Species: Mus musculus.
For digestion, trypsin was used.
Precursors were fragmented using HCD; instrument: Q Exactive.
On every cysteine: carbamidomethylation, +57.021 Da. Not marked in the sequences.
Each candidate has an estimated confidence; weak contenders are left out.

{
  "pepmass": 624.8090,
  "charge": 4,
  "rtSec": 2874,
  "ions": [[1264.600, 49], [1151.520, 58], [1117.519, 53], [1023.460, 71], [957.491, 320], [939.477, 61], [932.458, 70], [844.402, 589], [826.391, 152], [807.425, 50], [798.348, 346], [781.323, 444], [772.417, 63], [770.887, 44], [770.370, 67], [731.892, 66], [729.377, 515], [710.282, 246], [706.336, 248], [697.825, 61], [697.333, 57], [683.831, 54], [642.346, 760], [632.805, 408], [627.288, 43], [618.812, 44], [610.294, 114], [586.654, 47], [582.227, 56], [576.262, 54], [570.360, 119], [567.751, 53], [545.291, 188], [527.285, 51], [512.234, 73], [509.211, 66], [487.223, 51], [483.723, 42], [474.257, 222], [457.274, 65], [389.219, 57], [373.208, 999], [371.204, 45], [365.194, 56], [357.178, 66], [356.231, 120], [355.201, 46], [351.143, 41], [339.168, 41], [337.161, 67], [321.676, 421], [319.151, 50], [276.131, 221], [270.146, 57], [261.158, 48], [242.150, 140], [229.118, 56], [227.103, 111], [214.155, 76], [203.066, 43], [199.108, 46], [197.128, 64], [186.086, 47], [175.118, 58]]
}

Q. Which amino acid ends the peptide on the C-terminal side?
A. K, lysine.

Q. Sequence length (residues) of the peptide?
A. Length: 22 residues.

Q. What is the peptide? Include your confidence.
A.
1) AQHGDSNAK(gg)QLFQLDSPATPEK, 99%

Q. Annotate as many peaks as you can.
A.
m/z 186.086: int(NA)
m/z 199.108: int(TP)
m/z 203.066: int(DS)
m/z 214.155: int(QL-CO)
m/z 227.103: int(PE)
m/z 229.118: y4-NH3 2+
m/z 242.150: int(QL)
m/z 261.158: int(LF)
m/z 270.146: int(PAT)
m/z 319.151: b3-H2O
m/z 321.676: y6 2+
m/z 337.161: b3
m/z 355.201: y3-H2O
m/z 357.178: int(QLD)
m/z 365.194: y7 2+
m/z 371.204: int(K(gg)Q)
m/z 373.208: y3
m/z 389.219: int(QLF)
m/z 474.257: y4
m/z 509.211: b5
m/z 512.234: b9 2+
m/z 527.285: y5-H2O
m/z 545.291: y5
m/z 567.751: b10-NH3 2+
m/z 576.262: b10 2+
m/z 632.805: b11 2+
m/z 642.346: y6
m/z 697.333: b12-H2O 2+
m/z 697.825: b12-NH3 2+
m/z 706.336: b12 2+
m/z 710.282: b7
m/z 729.377: y7
m/z 770.370: b13 2+
m/z 781.323: b8
m/z 826.391: y8-H2O
m/z 844.402: y8
m/z 939.477: y9-H2O
m/z 957.491: y9
m/z 1023.460: b9
m/z 1151.520: b10
m/z 1264.600: b11

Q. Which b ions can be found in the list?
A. b3, b5, b7, b8, b9, b10, b11, b12 and b13.

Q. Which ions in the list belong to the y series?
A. y3, y4, y5, y6, y7, y8 and y9.

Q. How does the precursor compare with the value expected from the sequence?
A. The theoretical m/z is 624.8083, which gives an error of +1.1 ppm.